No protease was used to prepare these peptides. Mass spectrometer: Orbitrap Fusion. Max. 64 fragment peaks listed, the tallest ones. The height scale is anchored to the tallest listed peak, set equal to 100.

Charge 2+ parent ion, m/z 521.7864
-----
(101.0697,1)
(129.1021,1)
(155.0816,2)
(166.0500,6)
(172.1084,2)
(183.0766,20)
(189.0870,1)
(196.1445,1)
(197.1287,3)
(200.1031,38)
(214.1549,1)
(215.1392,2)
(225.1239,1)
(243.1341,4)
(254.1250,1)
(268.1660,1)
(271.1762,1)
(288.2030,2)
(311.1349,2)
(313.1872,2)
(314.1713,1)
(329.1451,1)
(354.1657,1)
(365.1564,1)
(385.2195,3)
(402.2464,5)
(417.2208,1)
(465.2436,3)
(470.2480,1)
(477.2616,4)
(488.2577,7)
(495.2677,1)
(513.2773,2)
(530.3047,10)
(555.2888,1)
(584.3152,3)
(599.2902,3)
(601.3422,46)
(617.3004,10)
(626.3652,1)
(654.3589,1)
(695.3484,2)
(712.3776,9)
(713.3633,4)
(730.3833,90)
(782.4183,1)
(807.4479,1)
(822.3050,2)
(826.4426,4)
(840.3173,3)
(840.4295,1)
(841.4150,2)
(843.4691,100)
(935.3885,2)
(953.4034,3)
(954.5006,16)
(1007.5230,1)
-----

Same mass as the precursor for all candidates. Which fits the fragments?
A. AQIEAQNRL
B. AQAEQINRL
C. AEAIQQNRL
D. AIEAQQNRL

A = AQIEAQNRL. How many b and y ions match? 8 for A, 4 for B, 3 for C and 4 for D.

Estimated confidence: almost certain, 99%
Peak identities:
y2 288.20
y3 402.25
y4 530.30
y5 601.34
y6 730.38
y7 843.47
b2 200.10
b3 313.19
y2-NH3 271.18
y3-NH3 385.22
y5-NH3 584.32
y6-H2O 712.38
y6-NH3 713.36
y7-NH3 826.44
y8-NH3 954.50
y8-H2O++ 477.26
b2-NH3 183.08
a2 172.11
parent-NH3++ 513.28
int. IE-CO 215.14
int. IE-H2O 225.12
int. IE 243.13
int. EAQ-H2O 311.13
int. IEA 314.17
int. EAQ 329.15
int. AQNR 470.25
imm(Q) 101.07